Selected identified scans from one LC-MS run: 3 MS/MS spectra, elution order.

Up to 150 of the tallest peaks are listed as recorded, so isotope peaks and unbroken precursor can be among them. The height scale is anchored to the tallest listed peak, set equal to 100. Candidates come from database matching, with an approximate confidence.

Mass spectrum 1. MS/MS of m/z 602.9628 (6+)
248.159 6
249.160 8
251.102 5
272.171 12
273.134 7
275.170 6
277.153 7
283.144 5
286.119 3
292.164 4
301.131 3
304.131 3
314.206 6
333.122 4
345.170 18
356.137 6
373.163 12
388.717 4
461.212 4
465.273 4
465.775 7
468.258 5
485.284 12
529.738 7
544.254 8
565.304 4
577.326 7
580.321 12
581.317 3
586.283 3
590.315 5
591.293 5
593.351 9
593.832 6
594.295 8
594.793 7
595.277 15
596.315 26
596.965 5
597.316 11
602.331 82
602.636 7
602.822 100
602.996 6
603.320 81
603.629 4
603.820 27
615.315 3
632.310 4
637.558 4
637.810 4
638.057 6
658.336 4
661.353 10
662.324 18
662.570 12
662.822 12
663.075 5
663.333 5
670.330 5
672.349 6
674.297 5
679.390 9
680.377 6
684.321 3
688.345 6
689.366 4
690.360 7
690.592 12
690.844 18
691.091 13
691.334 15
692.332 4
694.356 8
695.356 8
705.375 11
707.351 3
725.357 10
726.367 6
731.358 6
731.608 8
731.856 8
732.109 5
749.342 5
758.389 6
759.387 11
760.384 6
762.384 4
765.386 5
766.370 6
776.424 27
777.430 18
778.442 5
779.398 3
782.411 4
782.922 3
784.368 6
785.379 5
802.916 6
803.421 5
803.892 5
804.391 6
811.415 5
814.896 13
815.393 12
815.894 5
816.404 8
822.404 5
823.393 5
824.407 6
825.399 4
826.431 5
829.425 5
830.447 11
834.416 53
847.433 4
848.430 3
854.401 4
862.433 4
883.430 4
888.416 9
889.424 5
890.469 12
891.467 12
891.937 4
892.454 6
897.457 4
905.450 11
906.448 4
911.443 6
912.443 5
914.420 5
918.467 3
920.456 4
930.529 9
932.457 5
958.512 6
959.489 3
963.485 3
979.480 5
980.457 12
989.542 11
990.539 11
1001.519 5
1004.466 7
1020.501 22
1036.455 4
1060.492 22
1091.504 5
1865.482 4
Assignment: MVAGANFYIVGRDPAGMPHPETGKDLYEPSHGAK
Probability: 90%
Modified residues: none
Chemical formula: C160H242N44O48S2
Theoretical neutral mass: 3611.7290 Da
Order not shown by the fragments: M1-N6, I9-A15, G16-P18, E21-D25, P29-H31, G32-K34
Marked peaks:
- y6, 596.315
- b19+++, 662.324
- b7, 691.334
- y15++, 814.896
- y15++ iso1, 815.393
- y6 iso1, 597.316
- y7, 725.357
- y8, 888.416
- b6, 544.254
- y3, 275.170
- y7 iso1, 726.367
- y14++, 766.370
- b7-NH3, 674.297
- y8 iso1, 889.424
- y15++ iso2, 815.894
- y9, 1001.519
- y16++, 883.430
- b7 iso1, 692.332
- y26+++, 920.456
- b8, 854.401
- y7-H2O, 707.351
- y19+++, 684.321
- b27+++, 963.485

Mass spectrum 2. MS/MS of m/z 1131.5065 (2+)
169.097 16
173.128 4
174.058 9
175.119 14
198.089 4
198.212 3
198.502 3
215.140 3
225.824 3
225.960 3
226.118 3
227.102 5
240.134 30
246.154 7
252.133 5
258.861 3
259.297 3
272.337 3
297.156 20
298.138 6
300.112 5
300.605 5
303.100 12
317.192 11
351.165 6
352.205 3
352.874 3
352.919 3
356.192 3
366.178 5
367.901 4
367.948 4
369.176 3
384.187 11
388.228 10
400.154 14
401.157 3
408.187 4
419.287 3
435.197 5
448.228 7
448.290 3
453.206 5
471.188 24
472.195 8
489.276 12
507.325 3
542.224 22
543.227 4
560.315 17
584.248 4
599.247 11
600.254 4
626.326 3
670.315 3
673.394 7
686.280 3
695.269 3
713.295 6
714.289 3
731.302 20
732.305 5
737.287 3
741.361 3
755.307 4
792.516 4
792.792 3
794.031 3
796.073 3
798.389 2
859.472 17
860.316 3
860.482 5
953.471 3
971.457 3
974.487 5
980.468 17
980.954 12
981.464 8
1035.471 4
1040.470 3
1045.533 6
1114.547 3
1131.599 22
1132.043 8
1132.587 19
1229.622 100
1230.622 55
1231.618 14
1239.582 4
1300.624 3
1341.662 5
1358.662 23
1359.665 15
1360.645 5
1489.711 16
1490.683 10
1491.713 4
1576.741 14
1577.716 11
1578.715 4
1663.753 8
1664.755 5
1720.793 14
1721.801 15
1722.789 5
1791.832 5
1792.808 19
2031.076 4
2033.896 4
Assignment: (+42.01)-MEPAAGSSMEPSADWLATAAAR
Probability: 99%
Modified residues: acetylation on the N-terminus
Chemical formula: C95H148N26O34S2
Theoretical neutral mass: 2261.0093 Da
Order not shown by the fragments: P11-S12
Marked peaks:
- y12, 1229.622
- y12 iso1, 1230.622
- int(PAA), 240.134
- b4, 471.188
- y13, 1358.662
- b5, 542.224
- int(PAAG), 297.156
- y20++, 980.468
- y8, 859.472
- y6, 560.315
- int(PA), 169.097
- y14, 1489.711
- y17 iso1, 1721.801
- y13 iso1, 1359.665
- y12 iso2, 1231.618
- y17, 1720.793
- y1, 175.119
- y15, 1576.741
- b3, 400.154
- y5, 489.276
- b2, 303.100
- int(PAAGS), 384.187
- y3, 317.192
- b6, 599.247
- y4, 388.228
- b1, 174.058
- y16, 1663.753
- b4 iso1, 472.195
- y7, 673.394
- y2, 246.154
- y10, 1045.533
- int(EPA), 298.138
- y8 iso1, 860.482
- y16 iso1, 1664.755
- y18, 1791.832
- y9, 974.487
- int(EP), 227.102
- b8-H2O, 755.307
- b6 iso1, 600.254
- b5 iso1, 543.227
- int(EPAA), 369.176
- b7, 686.280
- y20-H2O++, 971.457
- int(PSADWL), 670.315
- b3 iso1, 401.157
- y11-H2O, 1114.547

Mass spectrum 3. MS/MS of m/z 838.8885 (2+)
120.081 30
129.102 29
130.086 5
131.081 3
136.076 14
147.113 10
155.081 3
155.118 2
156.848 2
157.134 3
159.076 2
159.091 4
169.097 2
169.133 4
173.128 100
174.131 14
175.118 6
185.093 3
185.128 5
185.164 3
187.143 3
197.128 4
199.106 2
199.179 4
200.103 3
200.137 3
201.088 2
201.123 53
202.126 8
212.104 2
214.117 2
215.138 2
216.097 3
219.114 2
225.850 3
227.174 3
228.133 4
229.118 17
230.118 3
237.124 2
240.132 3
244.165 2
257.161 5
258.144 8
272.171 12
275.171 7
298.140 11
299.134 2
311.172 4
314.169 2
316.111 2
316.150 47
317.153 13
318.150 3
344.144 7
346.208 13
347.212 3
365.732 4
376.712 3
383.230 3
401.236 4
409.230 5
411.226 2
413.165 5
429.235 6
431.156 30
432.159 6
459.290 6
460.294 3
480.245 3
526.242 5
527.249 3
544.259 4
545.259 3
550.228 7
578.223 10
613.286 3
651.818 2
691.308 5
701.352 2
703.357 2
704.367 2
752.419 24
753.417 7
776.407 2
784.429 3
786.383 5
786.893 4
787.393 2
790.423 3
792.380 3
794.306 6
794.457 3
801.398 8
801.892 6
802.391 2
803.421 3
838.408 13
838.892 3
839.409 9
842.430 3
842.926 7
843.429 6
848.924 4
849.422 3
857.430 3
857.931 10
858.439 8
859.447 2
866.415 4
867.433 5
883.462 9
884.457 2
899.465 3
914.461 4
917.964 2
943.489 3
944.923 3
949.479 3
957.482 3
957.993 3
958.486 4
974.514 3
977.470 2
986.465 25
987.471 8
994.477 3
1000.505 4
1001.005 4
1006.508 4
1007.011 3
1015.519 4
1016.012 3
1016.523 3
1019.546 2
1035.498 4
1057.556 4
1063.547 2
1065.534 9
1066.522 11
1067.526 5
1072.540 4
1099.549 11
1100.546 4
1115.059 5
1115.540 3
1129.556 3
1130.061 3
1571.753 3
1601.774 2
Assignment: (-17.03)-QGFDFLCMPVFHPR
Probability: 99%
Modified residues: cyclisation to pyroglutamate on the N-terminus
Chemical formula: C79H109N19O18S2
Theoretical neutral mass: 1675.7639 Da
Order not shown by the fragments: Q1-D4, P9-F11
Marked peaks:
- b4, 431.156
- imm F, 120.081
- y8, 986.465
- y6, 752.419
- y2, 272.171
- y9, 1099.549
- b5, 578.223
- y7, 883.462
- y8 iso1, 987.471
- a5, 550.228
- y6 iso1, 753.417
- y1, 175.118
- b4 iso1, 432.159
- y3, 409.230
- b6, 691.308
- y9 iso1, 1100.546
- p++, 838.892

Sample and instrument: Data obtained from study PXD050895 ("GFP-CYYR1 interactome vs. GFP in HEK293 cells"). Organism: Homo sapiens. GFP-Trap pull-down from transfected HEK293 lysates, on-bead trypsin/LysC digestion, C18 StageTip desalting; nanoLC (50 cm C18, 91 min gradient) on Q Exactive HF-X, data-dependent top-20 HCD, label-free quantification. Sample details: strain: HEK293; material: cell lysate; extract: GFP-Trap affinity pull-down. The peptides come from proteins digested with trypsin. Instrument and fragmentation method: Q Exactive HF-X, HCD.